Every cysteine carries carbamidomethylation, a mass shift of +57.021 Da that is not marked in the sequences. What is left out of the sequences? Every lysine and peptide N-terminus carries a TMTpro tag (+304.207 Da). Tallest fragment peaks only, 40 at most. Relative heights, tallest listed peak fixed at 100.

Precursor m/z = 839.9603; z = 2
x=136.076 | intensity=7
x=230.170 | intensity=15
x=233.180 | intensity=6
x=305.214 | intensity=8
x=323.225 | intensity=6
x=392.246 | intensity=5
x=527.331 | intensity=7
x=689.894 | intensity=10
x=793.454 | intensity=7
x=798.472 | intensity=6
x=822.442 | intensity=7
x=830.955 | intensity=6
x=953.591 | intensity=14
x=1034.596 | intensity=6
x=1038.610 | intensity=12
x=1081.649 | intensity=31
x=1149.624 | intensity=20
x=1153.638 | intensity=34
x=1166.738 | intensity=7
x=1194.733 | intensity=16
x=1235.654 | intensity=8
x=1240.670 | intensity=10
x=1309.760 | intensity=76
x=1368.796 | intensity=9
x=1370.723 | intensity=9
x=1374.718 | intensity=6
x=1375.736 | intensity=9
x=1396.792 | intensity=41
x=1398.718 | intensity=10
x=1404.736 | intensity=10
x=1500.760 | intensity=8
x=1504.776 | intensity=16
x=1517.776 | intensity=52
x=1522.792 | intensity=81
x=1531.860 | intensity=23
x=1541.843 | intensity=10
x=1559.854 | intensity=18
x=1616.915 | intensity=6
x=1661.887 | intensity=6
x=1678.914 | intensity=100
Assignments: b(1) = 392.246; b(3) = 953.591; b(4) = 1081.649; b(5) = 1194.733; b(6) = 1309.760; b(7) = 1396.792; b(8) = 1559.854; b(7)-H2O 2+ = 689.894; b(8)-H2O = 1541.843; a(5) = 1166.738; a(7) = 1368.796; a(8) = 1531.860; parent-H2O 2+ = 830.955; parent = 1678.914; Y immonium = 136.076; tag ion = 305.214
Match: SKEQLN(+0.98)SYT
How sure: 0.99
Not ruled out: none close
Theoretical neutral mass: 1677.9071 Da; Precursor mass error: -0.6 ppm; Share of listed intensity explained: 52%

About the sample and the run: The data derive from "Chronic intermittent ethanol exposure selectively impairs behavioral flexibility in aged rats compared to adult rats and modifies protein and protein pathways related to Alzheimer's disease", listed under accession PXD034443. Taxonomy: Rattus norvegicus. The sample: material: hippocampus; time: young adult (8 weeks old at start); tmt mix: ethanol gavage and water gavage rats; fraction: 23. Peptides were generated by digestion with trypsin. MS/MS acquired on Q Exactive HF.